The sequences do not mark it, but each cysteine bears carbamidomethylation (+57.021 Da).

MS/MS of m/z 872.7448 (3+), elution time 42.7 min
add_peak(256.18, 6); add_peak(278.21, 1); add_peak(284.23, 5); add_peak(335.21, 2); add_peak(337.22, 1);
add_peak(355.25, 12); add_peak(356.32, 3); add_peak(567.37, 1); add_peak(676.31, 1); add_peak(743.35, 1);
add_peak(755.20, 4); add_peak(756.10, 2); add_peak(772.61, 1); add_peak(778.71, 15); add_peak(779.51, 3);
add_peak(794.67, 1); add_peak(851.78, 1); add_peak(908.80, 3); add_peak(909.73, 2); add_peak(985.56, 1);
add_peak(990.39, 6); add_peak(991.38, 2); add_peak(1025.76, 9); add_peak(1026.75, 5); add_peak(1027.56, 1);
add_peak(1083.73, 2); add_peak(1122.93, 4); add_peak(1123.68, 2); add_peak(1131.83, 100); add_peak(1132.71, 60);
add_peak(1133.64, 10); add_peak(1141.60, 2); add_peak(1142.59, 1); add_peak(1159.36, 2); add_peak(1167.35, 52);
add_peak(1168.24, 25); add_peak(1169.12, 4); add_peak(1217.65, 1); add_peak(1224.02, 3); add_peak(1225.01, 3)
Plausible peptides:
#1 K(ac)LAPDAYNNQIEYEHRAPECR, 0.95
Mods: acetylation on K1; Monoisotopic mass: 2615.2187 Da; Intensity explained: 59%; Species: Homo sapiens; Residues whose order the peaks leave open: P4-D5, N8-R21
Identified fragments:
a2+: 256.18
b2+: 284.23
b3+: 355.25
b3+ iso1: 356.32
y19+++: 778.71
y14++: 908.80
y15++: 990.39
y16++: 1025.76
y18++: 1131.83
y19++: 1167.35
y20++: 1224.02

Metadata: Enzyme used for proteolysis: trypsin. Data were collected with CID fragmentation on LTQ Orbitrap Elite. Low-resolution MS/MS; allow 0.5 m/z on fragment masses.